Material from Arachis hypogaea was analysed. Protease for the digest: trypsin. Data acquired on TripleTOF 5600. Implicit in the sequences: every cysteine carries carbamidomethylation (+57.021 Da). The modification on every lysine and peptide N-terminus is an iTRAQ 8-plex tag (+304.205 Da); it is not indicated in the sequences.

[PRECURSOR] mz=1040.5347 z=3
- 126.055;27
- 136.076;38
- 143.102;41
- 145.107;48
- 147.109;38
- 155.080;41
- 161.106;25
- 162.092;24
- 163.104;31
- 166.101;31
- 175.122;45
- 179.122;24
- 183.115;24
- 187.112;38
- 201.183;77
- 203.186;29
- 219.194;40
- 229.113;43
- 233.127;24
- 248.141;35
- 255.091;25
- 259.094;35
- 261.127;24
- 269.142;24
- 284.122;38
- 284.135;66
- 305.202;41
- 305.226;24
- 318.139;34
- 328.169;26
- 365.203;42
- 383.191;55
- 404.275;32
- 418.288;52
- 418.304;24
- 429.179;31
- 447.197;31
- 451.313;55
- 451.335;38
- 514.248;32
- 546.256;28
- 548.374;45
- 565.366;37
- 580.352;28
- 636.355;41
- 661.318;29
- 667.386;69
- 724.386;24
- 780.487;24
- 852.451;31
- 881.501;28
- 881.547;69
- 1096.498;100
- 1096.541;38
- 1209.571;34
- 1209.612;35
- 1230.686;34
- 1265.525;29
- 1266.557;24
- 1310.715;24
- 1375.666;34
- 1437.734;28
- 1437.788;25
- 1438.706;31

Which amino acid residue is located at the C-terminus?
Lysine, symbol K.

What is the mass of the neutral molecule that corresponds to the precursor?
Evaluating 3 × (m/z − 1.00728) gives 3118.582 Da.

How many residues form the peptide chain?
23 residues in total.

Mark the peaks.
451.31 [y1 +K], 580.35 [y2 +E], 667.39 [y3 +S], 780.49 [y4 +L], 881.55 [y5 +T], 1230.69 [y8 +YSV], 418.30 [b1 +I], 636.36 [b3 +SM], 852.45 [b5 +SE], 1096.50 [b7 +ED], 1209.61 [b8 +L], 284.12 [internal PGE], 383.19 [internal PGEV], 546.26 [internal PGEVY], 136.08 [imm(Y)]

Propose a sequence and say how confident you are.
ISMSEEDLLNAPGEVYSVTLSEK, 99%

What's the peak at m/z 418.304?
m/z 418.304, ion b1, the first residue (I), charge 1+.

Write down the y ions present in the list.
y1, y2, y3, y4, y5 and y8.